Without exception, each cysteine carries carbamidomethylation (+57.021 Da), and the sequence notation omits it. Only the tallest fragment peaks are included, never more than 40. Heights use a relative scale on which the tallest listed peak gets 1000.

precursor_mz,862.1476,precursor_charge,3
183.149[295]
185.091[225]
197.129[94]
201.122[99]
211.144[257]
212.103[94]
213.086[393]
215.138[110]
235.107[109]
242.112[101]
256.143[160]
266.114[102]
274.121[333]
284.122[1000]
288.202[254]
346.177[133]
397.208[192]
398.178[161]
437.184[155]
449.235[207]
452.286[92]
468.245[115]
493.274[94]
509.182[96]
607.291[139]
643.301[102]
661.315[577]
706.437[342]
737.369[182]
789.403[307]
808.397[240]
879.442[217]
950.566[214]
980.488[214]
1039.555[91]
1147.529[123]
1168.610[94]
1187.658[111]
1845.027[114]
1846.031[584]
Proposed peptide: DPALATGIPILQLLEHIKPN[+0.9840]STNK
P(correct): 85%
Backbone bonds with an ion: 10 of 23
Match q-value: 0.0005
Observed mass: 2583.421 Da
Peak assignments:
183.149[295] internal IP-CO
185.091[225] a2
197.129[94] none
201.122[99] none
211.144[257] internal IP
212.103[94] none
213.086[393] b2
215.138[110] none
235.107[109] none
242.112[101] none
256.143[160] none
266.114[102] b3-H2O
274.121[333] y5-NH3^2
284.122[1000] b3
288.202[254] none
346.177[133] none
397.208[192] b4
398.178[161] none
437.184[155] none
449.235[207] y4
452.286[92] internal PILQ
468.245[115] b5
493.274[94] internal LLEH
509.182[96] none
607.291[139] none
643.301[102] y6-H2O
661.315[577] y6
706.437[342] none
737.369[182] none
789.403[307] y7
808.397[240] none
879.442[217] none
950.566[214] none
980.488[214] none
1039.555[91] y9
1147.529[123] none
1168.610[94] y10
1187.658[111] none
1845.027[114] none
1846.031[584] y16

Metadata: Species: Schistosoma mansoni. The sample: material: male head; time: adult, 45 days after mouse infection; sex: male. Protein digestion was performed with trypsin.